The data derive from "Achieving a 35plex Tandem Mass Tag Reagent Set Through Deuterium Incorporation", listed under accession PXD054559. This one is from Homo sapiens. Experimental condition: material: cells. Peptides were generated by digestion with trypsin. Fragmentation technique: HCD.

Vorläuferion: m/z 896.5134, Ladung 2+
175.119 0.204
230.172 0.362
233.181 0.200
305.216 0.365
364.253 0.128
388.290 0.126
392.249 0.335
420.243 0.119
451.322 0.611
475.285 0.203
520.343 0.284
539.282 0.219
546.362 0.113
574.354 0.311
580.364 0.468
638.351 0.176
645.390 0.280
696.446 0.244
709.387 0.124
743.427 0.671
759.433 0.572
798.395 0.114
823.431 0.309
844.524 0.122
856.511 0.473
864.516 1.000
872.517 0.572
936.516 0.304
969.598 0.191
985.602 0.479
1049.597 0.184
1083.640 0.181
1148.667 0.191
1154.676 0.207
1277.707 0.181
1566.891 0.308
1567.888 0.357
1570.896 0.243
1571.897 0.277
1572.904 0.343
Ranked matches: {"(tmtpro)-SM(ox)VANLLYEK(tmtpro)": "almost certain"}
PTMs: a TMTpro tag on the N-terminus, oxidation on M2 and a TMTpro tag on K10 | Monoisotopic mass: 1791.0098 Da | Mass error: +1.4 ppm | Intensity explained: 72% | Order taken from the database: none
Interpreted peaks:
ion	m/z
precursor-CH4SO++	864.52
y3	743.43
y1	451.32
b5-CH4SO	759.43
b6-CH4SO	872.52
b7-CH4SO	985.60
y4	856.51
y2	580.36
tag ion	305.22
b1	392.25
b3-CH4SO	574.35
b5	823.43
b6	936.52
b4-CH4SO	645.39
b2	539.28
y7	1154.68
b2-CH4SO	475.29
b8-CH4SO	1148.67
y5	969.60
b7	1049.60
y6	1083.64
b9-CH4SO	1277.71
b3	638.35
a1	364.25
b4	709.39